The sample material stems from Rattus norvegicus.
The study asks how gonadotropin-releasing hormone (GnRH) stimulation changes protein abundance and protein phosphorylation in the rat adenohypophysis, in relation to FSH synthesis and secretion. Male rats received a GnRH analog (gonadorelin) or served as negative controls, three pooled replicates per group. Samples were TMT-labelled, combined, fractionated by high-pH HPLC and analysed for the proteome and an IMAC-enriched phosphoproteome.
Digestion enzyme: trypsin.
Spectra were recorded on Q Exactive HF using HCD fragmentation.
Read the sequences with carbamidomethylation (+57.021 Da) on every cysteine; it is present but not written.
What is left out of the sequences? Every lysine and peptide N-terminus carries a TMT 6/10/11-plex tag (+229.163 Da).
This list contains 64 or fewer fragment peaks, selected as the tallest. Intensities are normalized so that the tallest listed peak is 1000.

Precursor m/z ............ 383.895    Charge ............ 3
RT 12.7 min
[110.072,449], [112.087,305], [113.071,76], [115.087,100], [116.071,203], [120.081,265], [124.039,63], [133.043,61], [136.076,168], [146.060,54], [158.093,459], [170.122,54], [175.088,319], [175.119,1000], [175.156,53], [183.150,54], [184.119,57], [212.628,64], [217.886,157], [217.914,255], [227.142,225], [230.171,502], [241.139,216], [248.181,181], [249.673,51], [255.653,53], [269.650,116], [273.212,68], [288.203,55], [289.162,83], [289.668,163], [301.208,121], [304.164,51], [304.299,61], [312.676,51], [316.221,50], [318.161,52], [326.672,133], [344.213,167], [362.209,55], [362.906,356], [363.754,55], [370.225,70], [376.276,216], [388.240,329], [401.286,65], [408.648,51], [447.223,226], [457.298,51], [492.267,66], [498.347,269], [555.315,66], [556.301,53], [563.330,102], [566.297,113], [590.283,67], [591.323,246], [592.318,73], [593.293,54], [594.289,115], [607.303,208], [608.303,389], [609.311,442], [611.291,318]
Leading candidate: NHGNPIIR (99%)
Molecular formula: C47[13C]4H85N16[15N]O13
Calculated mass: 1148.6617 Da
Intensity explained: 36%
Backbone bonds with an ion: 7 of 7
Protein match: F-box only protein 11 (Fbxo11, Q7TSL3)
Location: 356-363
Organism: Rattus norvegicus
Observed mass: 1148.663 Da
Stretches of unproven order: none
Ions assigned:
110.072,Imm-H
112.087,Imm-R-NH3
158.093,y1-NH3
175.119,y1
230.171,whole tag
241.139,b2^2
249.673,y4^2
269.650,b3^2
288.203,y2
316.221,a1
318.161,b4-NH3^2
326.672,b4^2
344.213,b1
401.286,y3
498.347,y4